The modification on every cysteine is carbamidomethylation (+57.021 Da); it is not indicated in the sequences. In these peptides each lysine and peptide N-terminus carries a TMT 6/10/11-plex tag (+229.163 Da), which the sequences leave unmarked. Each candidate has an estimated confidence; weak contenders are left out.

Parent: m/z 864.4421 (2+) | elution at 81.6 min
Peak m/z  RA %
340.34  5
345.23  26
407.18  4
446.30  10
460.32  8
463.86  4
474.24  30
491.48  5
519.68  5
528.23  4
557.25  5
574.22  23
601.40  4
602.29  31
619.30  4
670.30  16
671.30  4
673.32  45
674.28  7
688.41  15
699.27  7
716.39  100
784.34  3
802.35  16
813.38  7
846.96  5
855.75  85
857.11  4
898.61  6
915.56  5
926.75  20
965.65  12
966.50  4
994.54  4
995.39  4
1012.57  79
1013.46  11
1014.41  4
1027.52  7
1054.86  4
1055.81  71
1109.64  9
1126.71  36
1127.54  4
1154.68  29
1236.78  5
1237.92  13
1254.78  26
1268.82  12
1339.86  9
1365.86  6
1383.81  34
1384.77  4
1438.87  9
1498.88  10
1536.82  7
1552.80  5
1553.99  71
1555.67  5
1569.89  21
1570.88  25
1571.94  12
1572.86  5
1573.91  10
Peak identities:
y4	460.32
y6 +VN	673.32
y7 +E	802.35
y8 +L	915.56
y9 +P	1012.57
y10 +N	1126.71
y11 +Q	1254.78
y12 +E	1383.81
b1 +D	345.23
b2 +E	474.24
b3 +Q	602.29
b4 +N	716.39
b5 +P	813.38
b6 +L	926.75
b7 +E	1055.81
b8 +V	1154.68
b9 +N	1268.82
b10 +A	1339.86
b11 +V	1438.87
b12 +D	1553.99
y5-NH3	557.25
y7-H2O	784.34
y9-H2O	994.54
y10-NH3	1109.64
y11-H2O	1236.78
y12-H2O	1365.86
b4-NH3	699.27
b12-NH3	1536.82
a2	446.30
a4	688.41
a7	1027.52
y5 or a3	574.22
p-H2O^2	855.75
y6 isotope	674.28
y9 isotope	1013.46
y10 isotope	1127.54
y12 isotope	1384.77
First choice: DEQNPLEVNAVDR (99%)
Modified residues: only the fixed ones | Theoretical neutral mass: 1726.8689 Da | Bonds covered: 12 of 12 | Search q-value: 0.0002 | Residues whose order the peaks leave open: none

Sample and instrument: This one is from Paratrimastix pyriformis. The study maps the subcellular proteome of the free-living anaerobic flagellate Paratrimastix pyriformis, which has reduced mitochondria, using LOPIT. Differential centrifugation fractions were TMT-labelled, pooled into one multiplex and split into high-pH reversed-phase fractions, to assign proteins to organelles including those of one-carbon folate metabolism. The sample: material: cells; tmt channels: differential centrifugation subcellular fractions (LOPIT). Protein digestion was performed with trypsin. Spectra from Orbitrap Fusion, fragmentation method CID. Fragment tolerance: 0.5 m/z.